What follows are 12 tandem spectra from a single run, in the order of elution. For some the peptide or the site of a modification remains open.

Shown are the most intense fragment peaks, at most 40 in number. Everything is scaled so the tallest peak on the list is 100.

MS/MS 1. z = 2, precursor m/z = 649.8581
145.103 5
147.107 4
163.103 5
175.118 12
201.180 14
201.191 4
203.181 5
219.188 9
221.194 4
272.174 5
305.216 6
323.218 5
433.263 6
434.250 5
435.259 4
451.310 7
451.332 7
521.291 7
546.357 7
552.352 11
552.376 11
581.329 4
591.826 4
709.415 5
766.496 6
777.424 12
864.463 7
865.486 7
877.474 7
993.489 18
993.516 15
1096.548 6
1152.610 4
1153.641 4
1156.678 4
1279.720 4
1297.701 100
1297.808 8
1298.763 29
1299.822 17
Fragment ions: 175.118 y1, 777.424 y7, 864.463 y8, 434.250 b1, 521.291 b2, 877.474 b6, 1297.701 prec
Suggested sequence: [iTRAQ8plex]-ESPTSAFVR picked at isotope +1, 0.60; alternatively something else, 0.40

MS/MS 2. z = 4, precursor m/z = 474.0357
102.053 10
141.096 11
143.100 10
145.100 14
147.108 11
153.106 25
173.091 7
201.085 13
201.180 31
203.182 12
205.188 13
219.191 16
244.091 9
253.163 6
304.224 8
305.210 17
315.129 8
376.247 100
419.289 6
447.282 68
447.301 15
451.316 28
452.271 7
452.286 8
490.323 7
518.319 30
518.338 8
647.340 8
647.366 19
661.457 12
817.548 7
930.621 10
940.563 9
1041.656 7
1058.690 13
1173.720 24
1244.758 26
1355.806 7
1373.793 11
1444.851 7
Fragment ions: 451.316 y1, 661.457 y3, 817.548 y4, 930.621 y5, 1058.690 y6, 1173.720 y7, 1244.758 y8, 1373.793 y9, 1444.851 y10, 376.247 b1, 447.282 b2, 518.319 b3, 647.366 b4, 1041.656 y6-NH3, 1355.806 y9-H2O, 419.289 a2, 490.323 a3, 173.091 internal-AE-CO, 201.085 internal-AE, 244.091 internal-DQ, 315.129 internal-ADQ, 102.053 immonium E, 305.210 whole tag
Suggested sequence: [iTRAQ8plex]-AAAEADQIRPLK[iTRAQ8plex] picked at isotope +2, 0.98

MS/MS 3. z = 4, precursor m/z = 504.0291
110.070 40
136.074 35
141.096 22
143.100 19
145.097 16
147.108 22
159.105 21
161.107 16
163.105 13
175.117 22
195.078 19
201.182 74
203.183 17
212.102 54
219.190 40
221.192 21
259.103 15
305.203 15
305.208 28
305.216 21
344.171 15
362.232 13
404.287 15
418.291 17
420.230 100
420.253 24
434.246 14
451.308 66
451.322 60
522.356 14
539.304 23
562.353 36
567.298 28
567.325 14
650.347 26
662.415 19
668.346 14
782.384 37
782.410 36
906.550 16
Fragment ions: 451.322 y1, 567.325 y7(2+), 567.298 b2, 668.346 b3, 782.410 b4, 562.353 y2-NH3, 650.347 b3-H2O, 539.304 a2
Suggested sequence: [iTRAQ8plex]-DFTNPNLPTEQK[iTRAQ8plex] picked at isotope +1, 0.70; alternatively something else, 0.30

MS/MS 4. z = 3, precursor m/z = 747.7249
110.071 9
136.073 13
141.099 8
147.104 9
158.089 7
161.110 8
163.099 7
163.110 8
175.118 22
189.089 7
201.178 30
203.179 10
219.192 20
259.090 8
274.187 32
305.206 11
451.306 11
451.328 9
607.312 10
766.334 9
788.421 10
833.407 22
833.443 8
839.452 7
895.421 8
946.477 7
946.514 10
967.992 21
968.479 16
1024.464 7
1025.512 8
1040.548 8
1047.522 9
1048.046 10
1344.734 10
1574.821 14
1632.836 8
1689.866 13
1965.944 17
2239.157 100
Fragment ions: 175.118 y1, 274.187 y2, 607.312 y5, 833.407 y7, 946.514 y8, 1344.734 y11, 1574.821 y13, 895.421 b6, 1024.464 b7, 1632.836 b12, 1689.866 b13, 1965.944 b15
Suggested sequence: [iTRAQ8plex]-GTSDTEELRLPEGFEVR picked at isotope +2, 0.99

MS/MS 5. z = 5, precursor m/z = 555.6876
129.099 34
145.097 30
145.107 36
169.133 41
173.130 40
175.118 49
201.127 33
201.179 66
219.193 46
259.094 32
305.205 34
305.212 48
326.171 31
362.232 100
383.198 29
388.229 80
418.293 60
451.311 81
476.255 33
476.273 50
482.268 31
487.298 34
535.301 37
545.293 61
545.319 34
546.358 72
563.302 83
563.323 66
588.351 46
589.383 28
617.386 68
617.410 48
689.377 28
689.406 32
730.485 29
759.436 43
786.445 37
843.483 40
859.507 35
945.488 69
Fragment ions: 175.118 y1, 388.229 y3, 487.298 y4, 588.351 y5, 689.406 y6, 786.445 y7, 843.483 y8, 362.232 b1, 476.273 b2, 563.302 b3, 759.436 b5, 945.488 b7, 545.293 b3-H2O, 326.171 internal-PVE, 305.212 whole tag
Suggested sequence: [iTRAQ8plex]-GNSPVEGVVTLTQDDN[Deamidated]GPTTVNVR, 0.65; alternatively [iTRAQ8plex]-GNSPVEGVVTLTQDDNGPTTVNVR picked at isotope +1, 0.15; alternatively [iTRAQ8plex]-GNSPVEGVVTLTQ[Deamidated]DDNGPTTVNVR, 0.05

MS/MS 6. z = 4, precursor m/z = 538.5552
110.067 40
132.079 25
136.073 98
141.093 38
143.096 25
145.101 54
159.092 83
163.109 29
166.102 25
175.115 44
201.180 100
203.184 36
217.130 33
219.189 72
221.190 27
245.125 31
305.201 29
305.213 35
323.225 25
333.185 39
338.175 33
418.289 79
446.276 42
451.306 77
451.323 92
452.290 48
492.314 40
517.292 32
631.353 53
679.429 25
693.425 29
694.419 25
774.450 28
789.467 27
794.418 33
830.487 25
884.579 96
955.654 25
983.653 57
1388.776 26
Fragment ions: 333.185 y3, 446.276 y4, 631.353 y6, 794.418 y7, 452.290 b1, 884.579 b2, 983.653 b3, 245.125 y2-NH3, 955.654 a3, 305.213 whole tag
Suggested sequence: [iTRAQ8plex]-FK[iTRAQ8plex]VPFEYNAIASR picked at isotope +1, 0.99

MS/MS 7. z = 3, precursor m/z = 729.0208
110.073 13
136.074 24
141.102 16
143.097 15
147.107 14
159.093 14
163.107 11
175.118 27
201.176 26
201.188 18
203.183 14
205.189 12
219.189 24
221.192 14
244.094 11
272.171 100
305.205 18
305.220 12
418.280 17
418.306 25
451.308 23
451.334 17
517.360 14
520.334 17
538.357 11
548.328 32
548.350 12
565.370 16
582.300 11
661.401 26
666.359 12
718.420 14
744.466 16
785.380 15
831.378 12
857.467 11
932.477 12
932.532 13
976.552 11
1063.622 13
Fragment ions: 175.118 y1, 272.171 y2, 831.378 y7, 548.328 b3, 520.334 a3
Suggested sequence: [iTRAQ8plex]-SGVLSDSLC[Carbamidomethyl]MEN[Deamidated]SLDPR, 0.25; alternatively [iTRAQ8plex]-SGVLSDSLC[Carbamidomethyl]MENSLDPR picked at isotope +1, 0.05; alternatively something else, 0.70

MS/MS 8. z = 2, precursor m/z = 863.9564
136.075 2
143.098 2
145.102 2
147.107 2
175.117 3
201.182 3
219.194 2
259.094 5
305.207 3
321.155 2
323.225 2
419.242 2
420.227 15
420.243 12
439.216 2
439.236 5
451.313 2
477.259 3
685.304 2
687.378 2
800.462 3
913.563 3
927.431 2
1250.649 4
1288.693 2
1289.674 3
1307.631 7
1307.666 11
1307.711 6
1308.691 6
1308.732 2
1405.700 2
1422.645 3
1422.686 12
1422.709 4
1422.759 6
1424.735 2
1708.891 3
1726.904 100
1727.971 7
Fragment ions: 175.117 y1, 439.236 y3, 685.304 y5, 927.431 y7, 1250.649 y10, 1307.666 y11, 420.243 b1, 477.259 b2, 913.563 b6, 1288.693 b9, 321.155 y2-NH3, 1289.674 y11-H2O, 1726.904 prec, 136.075 immonium Y
Suggested sequence: [iTRAQ8plex]-N[Deamidated]GPIILEMDTYR, 0.95

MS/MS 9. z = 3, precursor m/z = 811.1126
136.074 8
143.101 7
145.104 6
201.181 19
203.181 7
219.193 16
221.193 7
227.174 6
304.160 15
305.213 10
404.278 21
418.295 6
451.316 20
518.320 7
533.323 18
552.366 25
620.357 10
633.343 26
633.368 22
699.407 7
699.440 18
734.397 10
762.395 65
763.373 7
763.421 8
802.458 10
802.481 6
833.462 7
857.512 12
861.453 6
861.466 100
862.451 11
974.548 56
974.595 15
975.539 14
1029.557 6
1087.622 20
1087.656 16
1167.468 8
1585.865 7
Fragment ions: 451.316 y1, 552.366 y2, 699.440 y3, 857.512 y5, 1029.557 y7, 404.278 b1, 518.320 b2, 633.343 b3, 762.395 b4, 861.466 b5, 974.548 b6, 1087.622 b7, 734.397 a4, 227.174 internal-LL, 305.213 whole tag
Suggested sequence: [iTRAQ8plex]-VNDEVLLLSDGN[Deamidated]GTFTK[iTRAQ8plex], 0.90

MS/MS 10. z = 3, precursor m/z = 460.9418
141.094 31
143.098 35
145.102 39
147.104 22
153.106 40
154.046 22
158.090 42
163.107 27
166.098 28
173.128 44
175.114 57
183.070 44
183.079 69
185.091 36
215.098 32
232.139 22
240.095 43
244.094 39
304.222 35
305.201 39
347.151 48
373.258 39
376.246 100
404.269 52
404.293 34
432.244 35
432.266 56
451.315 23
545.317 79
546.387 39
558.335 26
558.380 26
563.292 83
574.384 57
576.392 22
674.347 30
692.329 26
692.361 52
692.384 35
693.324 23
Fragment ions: 232.139 y2, 563.292 y5, 692.329 y6, 574.384 b3, 158.090 y1-NH3, 546.387 a3
Suggested sequence: [iTRAQ8plex]-VGLLEMTVGR picked at isotope +2, 0.50; alternatively something else, 0.50

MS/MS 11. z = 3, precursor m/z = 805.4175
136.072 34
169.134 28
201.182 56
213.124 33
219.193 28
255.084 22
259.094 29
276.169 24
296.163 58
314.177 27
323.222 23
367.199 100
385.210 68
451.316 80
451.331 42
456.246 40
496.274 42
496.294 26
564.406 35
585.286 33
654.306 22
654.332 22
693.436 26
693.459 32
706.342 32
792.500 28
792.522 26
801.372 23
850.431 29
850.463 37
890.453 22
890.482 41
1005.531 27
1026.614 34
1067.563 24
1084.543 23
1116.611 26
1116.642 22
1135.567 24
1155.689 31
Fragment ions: 276.169 y2, 706.342 y6, 890.482 y8, 850.431 b5, 1084.543 b7
Suggested sequence: [iTRAQ8plex]-SESLEFSPVENAIGMIETR picked at isotope +1, 0.45; alternatively [iTRAQ8plex]-SESLEFSPVEN[Deamidated]AIGMIETR, 0.05; alternatively something else, 0.50

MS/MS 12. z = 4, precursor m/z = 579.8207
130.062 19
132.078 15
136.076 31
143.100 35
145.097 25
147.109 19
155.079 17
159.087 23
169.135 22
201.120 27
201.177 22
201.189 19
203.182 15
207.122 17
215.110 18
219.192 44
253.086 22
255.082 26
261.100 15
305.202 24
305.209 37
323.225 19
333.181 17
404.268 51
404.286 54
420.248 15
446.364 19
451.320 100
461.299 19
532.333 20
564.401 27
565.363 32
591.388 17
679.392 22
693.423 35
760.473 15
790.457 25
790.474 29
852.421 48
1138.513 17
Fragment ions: 451.320 y1, 565.363 y3, 693.423 y5, 790.474 y6, 404.286 b1, 852.421 b4, 136.076 immonium Y
Suggested sequence: [iTRAQ8plex]-VWM[Oxidation]DLYSIPVPGAGGK[iTRAQ8plex] picked at isotope +2, 0.75; alternatively something else, 0.25

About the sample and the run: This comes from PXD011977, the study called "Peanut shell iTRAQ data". The analysed material came from Arachis hypogaea. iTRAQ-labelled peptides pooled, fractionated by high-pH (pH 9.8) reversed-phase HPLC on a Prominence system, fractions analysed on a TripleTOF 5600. Sample details: run type: fraction series; material: shell; extract: high-pH reversed-phase peptide fraction; itraq channels: mixed treatment conditions. Protein cleavage by trypsin. Acquisition instrument: TripleTOF 5600.